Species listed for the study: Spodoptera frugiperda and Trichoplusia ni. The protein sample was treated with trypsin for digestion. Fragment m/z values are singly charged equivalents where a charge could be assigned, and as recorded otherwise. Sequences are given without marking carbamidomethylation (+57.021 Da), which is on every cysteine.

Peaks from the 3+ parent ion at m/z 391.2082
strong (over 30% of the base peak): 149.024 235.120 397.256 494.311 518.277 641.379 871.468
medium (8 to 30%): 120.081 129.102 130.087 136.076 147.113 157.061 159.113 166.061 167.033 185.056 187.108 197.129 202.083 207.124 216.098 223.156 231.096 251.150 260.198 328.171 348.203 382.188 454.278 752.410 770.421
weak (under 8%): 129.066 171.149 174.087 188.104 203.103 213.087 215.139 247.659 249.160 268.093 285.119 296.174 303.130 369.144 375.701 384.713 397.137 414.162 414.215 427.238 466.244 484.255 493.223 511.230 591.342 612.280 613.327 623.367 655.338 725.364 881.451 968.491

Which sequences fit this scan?
VSNTEFPHIK
Posterior probability: 0.99
Runners-up: none

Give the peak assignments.
494.31  y4
641.38  y5
397.26  y3
871.47  y7
120.08  F immonium
770.42  y6
159.11  a2
260.20  y2
147.11  y1
752.41  y6-H2O
348.20  internal PHI
187.11  b2
130.09  y1-NH3
382.19  internal FPH
129.10  y1-H2O
968.49  y8-NH3
285.12  internal SNT-H2O
303.13  internal SNT
247.66  y4^2
511.23  internal EFPH
484.26  y8-H2O^2

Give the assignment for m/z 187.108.
m/z 187.108 represents b2, namely the first 2 residues (VS), charge 1+.

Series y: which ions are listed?
y1, y2, y3, y4, y5, y6 and y7.

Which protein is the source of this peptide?
Protein-lysine N-methyltransferase LOC113508940 (LOC113508940, A0A7E5X5C5, Trichoplusia ni), residues 100 to 109.